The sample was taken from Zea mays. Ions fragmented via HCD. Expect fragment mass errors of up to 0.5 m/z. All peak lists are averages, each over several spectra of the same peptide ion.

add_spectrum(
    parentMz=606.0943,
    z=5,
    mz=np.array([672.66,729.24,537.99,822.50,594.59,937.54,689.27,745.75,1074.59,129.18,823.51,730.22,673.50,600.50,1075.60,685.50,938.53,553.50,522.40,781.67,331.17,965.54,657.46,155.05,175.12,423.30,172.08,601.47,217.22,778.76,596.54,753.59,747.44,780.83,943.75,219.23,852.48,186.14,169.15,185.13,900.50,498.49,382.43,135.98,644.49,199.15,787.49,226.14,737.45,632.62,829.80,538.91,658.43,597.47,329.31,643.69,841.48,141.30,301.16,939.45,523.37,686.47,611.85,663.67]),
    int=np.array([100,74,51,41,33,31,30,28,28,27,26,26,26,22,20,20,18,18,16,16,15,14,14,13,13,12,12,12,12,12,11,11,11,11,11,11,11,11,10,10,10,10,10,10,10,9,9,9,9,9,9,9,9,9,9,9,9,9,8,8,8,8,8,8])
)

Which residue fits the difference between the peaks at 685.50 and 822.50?
The spacing of 137.00 matches histidine (H), whose residue mass is 137.06.

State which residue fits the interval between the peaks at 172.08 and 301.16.
Between the peaks lies a gap of 129.08, matching glutamate (E), for which the residue mass is 129.04.

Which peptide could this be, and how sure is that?
GNEGDM[Oxidation]HGTLLSENVIGVIHDHYVTFR
P(correct): 99%

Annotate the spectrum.
- 172.08: b2
- 175.12: y1
- 301.16: b3
- 423.30: y3
- 522.40: y4
- 537.99: y8++
- 594.59: y9++
- 672.66: y11++
- 685.50: y5
- 686.47: y5 M+1
- 729.24: y12++ or a7
- 778.76: y13++
- 822.50: y6
- 823.51: y6 M+1
- 937.54: y7
- 938.53: y7 M+1
- 943.75: y16++
- 1074.59: y8
- 1075.60: y8 M+1

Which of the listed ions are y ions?
y1, y3, y4, y5, y6, y7, y8, y9, y11, y13 and y16.

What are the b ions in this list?
b2 and b3.

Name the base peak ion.
The ion y11++ accounts for m/z 672.66: the last 11 residues (GVIHDHYVTFR), charge 2+.

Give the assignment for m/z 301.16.
Ion b3 is the peak at m/z 301.16: the first 3 residues (GNE), charge 1+.